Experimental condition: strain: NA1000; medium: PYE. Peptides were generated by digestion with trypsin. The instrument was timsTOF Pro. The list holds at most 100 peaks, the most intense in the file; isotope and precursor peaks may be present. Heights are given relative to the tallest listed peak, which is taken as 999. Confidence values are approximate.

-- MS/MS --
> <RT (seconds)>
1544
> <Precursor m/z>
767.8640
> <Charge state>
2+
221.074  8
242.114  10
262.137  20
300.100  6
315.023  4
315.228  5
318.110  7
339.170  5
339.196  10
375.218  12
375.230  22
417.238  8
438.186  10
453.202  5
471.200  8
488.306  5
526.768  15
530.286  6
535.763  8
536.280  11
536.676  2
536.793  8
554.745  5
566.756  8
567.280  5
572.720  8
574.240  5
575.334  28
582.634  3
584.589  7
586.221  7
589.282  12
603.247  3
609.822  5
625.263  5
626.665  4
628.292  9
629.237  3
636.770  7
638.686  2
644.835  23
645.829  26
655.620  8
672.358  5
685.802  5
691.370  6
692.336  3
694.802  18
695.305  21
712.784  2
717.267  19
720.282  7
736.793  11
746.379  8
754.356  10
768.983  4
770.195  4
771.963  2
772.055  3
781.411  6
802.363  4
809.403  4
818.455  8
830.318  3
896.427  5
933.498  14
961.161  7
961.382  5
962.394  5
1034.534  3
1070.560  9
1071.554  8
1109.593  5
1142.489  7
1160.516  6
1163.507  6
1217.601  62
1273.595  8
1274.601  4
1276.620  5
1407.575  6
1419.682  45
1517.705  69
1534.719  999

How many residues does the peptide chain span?
13 residues long.

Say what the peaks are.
{"262.137": "y2+", "300.100": "b3-H2O+", "318.110": "b3+", "375.218": "y3+", "488.306": "y4+", "526.768": "y9-H2O++", "535.763": "y9++", "575.334": "y5+", "628.292": "b11-H2O++", "672.358": "y6-H2O+", "685.802": "b12-H2O++", "694.802": "b12++", "695.305": "b12++ isotope", "717.267": "b6+", "818.455": "y7+", "1142.489": "b10-H2O+", "1217.601": "y10+", "1273.595": "b11+", "1274.601": "b11+ isotope", "1419.682": "y12+"}

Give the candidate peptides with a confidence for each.
* DMAFHDKDSLLDK - high, 99%

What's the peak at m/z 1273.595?
The ion b11+ accounts for m/z 1273.595: the first 11 residues (DMAFHDKDSLL), charge 1+.

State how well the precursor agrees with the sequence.
Using the theoretical m/z of 767.8639, one obtains an error of +0.1 ppm.

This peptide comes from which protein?
Peptidase, M14 family (CCNA_00313, A0A0H3C5L8), residues 144 to 156.

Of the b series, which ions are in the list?
b3, b6, b11 and b12.